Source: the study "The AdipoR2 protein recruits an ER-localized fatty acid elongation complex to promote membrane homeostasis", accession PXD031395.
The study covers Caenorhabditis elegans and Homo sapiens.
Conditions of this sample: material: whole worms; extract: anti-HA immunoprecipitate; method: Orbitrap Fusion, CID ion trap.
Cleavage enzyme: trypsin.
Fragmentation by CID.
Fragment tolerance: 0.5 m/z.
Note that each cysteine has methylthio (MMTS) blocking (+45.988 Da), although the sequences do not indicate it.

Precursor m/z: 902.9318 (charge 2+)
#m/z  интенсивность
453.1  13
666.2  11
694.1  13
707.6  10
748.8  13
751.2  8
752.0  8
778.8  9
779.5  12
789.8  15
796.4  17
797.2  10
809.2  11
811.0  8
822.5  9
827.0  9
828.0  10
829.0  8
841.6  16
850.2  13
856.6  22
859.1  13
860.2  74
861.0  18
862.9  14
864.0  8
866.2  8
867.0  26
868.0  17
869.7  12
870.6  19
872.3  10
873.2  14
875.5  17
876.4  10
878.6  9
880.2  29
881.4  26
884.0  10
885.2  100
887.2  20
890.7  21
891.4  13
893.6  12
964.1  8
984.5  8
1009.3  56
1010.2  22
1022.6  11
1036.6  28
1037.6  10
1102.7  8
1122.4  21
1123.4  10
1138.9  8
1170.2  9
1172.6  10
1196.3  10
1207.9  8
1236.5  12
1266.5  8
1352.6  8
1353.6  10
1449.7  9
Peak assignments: 453.1 [y3]; 694.1 [y5]; 809.2 [y6]; 880.2 [y7]; 1009.3 [y8]; 1122.4 [y9]; 1236.5 [y10]; 789.8 [y13(2+)]; 796.4 [b7]; 1352.6 [b12]; 666.2 [b6-NH3]; 1010.2 [y8 isotope]; 1123.4 [y9 isotope]
Putative peptide: LLEVNNIEADQICER 0.99
Mods: only the fixed ones; Elemental formula: C74H125N21O27S2; Precursor error: -0.3 ppm; Matched intensity: 23%; Cleavages seen: 8 of 14; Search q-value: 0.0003; Protein: Delta(3),Delta(2)-enoyl-CoA isomerase (ech-4, Q09603); Location: 351-365; Organism: Caenorhabditis elegans; Order taken from the database: E3-N5, Q11-I12, C13-R15